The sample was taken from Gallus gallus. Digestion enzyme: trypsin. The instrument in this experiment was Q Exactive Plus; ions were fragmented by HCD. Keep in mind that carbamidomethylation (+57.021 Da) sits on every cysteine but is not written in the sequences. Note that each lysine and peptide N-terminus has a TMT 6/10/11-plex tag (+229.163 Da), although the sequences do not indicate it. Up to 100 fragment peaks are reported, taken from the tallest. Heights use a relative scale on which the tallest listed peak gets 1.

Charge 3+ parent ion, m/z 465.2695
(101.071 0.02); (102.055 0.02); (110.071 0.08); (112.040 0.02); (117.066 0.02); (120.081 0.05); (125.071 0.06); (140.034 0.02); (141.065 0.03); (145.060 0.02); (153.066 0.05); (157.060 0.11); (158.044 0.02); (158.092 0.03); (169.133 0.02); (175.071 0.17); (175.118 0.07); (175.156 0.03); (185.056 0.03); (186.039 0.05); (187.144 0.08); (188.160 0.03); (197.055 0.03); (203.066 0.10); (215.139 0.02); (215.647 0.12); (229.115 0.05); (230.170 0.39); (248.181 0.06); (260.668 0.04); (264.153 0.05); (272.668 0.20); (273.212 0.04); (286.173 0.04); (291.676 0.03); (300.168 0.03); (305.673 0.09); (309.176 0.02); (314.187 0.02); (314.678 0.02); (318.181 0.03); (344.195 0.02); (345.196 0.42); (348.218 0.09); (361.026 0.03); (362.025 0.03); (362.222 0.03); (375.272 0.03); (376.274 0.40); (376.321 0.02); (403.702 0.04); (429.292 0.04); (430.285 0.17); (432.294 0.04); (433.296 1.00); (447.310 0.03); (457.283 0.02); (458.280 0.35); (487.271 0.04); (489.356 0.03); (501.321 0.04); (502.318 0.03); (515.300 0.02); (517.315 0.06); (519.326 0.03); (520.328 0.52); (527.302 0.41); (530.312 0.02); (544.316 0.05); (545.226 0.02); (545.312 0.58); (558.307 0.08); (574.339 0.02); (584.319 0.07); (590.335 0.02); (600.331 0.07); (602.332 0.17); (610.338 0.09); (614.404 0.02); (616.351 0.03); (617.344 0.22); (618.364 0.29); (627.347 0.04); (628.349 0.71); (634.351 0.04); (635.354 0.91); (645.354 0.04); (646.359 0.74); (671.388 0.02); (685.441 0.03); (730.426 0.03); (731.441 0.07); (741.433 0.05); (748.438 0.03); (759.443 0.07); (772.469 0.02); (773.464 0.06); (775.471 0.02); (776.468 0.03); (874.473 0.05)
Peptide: DISTLN[+0.9840]SGK (very strong)
Bond coverage: 8 of 8
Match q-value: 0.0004
Neutral mass: 1392.787 Da
Matched peaks: 376.274 y1, 433.296 y2, 520.328 y3, 260.668 y3^2, 635.354 y4, 318.181 y4^2, 748.438 y5, 345.196 b1, 458.280 b2, 545.312 b3, 646.359 b4, 759.443 b5, 874.473 b6, 502.318 y3-18, 617.344 y4-18, 309.176 y4-18^2, 730.426 y5-18, 527.302 b3-18, 628.349 b4-18, 741.433 b5-18, 430.285 a2, 517.315 a3, 618.364 a4, 117.066 internal-SG-28, 145.060 internal-SG, 175.071 internal-N[+0.9840]S-28, 185.056 internal-N[+0.9840]S-18, 187.144 internal-TL-28, 203.066 internal-N[+0.9840]S, 215.139 internal-TL, 229.115 internal-LN[+0.9840], 230.170 cleaved tag